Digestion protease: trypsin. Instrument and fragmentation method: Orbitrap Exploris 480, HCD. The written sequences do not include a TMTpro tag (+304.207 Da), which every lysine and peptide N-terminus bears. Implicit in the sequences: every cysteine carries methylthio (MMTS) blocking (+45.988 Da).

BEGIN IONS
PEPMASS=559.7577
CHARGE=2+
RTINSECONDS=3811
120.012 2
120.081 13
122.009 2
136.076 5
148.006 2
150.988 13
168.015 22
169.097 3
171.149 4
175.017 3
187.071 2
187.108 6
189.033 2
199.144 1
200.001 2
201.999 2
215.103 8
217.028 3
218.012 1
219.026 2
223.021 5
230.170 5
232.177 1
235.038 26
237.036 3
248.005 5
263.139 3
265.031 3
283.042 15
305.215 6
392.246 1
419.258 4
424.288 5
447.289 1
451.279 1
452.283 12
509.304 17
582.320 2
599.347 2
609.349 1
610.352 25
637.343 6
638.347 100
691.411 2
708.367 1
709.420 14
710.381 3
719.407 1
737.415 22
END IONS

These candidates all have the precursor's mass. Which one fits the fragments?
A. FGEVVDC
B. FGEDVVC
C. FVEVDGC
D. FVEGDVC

Option A. Tally of matched b and y ions: 6 for A, 4 for B, 2 for C and 3 for D.

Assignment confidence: 99%
Annotation: 120.08 immonium F, 168.02 y(1), 171.15 int(VV-CO), 187.07 int(GE), 187.11 int(VD-CO), 199.14 int(VV), 215.10 int(VD), 265.03 y(2)-H2O, 283.04 y(2), 305.22 cleaved tag, 424.29 a(1), 452.28 b(1), 509.30 b(2), 610.35 a(3), 638.35 b(3), 709.42 a(4), 719.41 b(4)-H2O, 737.42 b(4)